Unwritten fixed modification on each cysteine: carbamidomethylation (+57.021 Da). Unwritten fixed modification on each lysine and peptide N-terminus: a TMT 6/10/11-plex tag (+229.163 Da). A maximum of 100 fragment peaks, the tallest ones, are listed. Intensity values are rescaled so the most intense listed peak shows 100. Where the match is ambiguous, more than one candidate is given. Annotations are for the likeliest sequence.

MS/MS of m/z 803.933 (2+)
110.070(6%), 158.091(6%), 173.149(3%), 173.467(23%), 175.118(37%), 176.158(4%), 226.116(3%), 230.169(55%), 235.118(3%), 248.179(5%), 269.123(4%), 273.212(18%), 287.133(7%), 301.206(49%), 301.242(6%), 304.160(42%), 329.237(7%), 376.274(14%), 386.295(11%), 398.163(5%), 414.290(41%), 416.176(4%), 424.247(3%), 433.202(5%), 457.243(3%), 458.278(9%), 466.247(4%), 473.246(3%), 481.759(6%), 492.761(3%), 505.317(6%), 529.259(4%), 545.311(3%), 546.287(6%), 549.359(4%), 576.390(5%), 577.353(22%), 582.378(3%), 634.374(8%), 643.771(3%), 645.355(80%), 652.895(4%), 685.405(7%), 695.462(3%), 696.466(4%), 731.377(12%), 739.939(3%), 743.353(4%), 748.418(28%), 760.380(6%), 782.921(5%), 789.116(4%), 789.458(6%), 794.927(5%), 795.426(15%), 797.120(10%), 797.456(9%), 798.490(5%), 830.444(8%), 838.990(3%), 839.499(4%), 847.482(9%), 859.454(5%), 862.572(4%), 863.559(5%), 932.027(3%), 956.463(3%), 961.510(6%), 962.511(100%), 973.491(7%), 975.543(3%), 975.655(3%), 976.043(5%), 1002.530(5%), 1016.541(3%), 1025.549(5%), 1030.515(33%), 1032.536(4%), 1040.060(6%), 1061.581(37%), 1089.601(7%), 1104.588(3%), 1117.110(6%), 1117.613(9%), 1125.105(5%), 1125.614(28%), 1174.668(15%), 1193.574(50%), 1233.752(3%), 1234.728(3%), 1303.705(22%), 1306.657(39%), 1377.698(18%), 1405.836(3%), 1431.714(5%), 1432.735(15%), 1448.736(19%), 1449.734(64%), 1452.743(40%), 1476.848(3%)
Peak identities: y(1) at 175.118, y(2) at 304.160, y(3) at 433.202, y(4) at 546.287, y(5) at 645.355, y(6) at 760.380, y(7) at 859.454, y(8) at 973.491, y(9) at 1030.515, y(10) at 1193.574, y(11) at 1306.657, b(1) at 301.206, b(2) at 414.290, b(3) at 577.353, b(4) at 634.374, b(5) at 748.418, b(6) at 847.482, b(7) at 962.511, b(8) at 1061.581, b(9) at 1174.668, b(10) at 1303.705, b(11) at 1432.735, y(1)-NH3 at 158.091, y(2)-NH3 at 287.133, y(3)-NH3 at 416.176, y(4)-NH3 at 529.259, y(6)-NH3 at 743.353, y(8)-NH3 at 956.463, a(1) at 273.212, a(2) at 386.295, a(3) at 549.359, precursor-H2O++ at 794.927, precursor-NH3++ at 795.426, tag ion at 230.169
Assignment: ALYGNVDVIEER
Chance of being right: 0.99
Formula: C68[13C]4H116N17[15N]O23 | Bonds covered: 11 of 11 | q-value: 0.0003 | From protein: CTP synthase (CTHT_0000390, G0RXU2) | Position in protein: 472-483 | Observed mass: 1605.851 Da

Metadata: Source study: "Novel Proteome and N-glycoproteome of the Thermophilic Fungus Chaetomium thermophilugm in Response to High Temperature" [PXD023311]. In terms of species, the sample is from Thermochaetoides thermophila. The enzyme used for digestion was trypsin. Fragment spectra were generated by HCD and measured on Q Exactive Plus.